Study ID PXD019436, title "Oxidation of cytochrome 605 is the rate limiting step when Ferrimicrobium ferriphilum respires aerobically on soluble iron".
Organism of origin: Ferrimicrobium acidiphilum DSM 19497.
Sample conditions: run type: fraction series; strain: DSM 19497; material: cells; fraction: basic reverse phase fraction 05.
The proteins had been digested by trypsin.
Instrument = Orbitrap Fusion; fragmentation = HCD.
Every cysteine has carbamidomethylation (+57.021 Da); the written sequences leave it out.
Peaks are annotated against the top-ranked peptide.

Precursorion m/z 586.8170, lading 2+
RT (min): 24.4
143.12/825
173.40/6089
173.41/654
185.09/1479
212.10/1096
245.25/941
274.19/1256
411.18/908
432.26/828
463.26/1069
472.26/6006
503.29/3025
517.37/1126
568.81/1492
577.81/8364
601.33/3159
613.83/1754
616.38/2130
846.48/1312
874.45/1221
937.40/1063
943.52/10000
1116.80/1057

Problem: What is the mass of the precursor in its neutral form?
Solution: Neutral mass: 1171.619 Da; formula: (m/z − 1.00728) × 2.

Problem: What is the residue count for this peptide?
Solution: Peptide length = 11 residues.

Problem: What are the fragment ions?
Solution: b2-H2O (212.10) | b4-NH3 (411.18) | y4 (432.26) | y9-H2O(2+) (463.26) | y9(2+) (472.26) | y5 (503.29) | p-H2O(2+) (577.81) | y6 (616.38) | y8 (846.48) | y9 (943.52)

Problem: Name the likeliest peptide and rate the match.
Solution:
1) QTPTEIASVAR 0.99

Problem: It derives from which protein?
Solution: Methylmalonyl-CoA mutase (scpA2, A0A0D8FXC8), residues 565 to 575.

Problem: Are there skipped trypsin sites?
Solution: Zero missed sites.

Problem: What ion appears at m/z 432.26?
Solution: m/z 432.26 = y4; the last 4 residues (SVAR), charge 1+.

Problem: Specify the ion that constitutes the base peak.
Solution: The signal at m/z 943.52 is annotated y9: the last 9 residues (PTEIASVAR), charge 1+.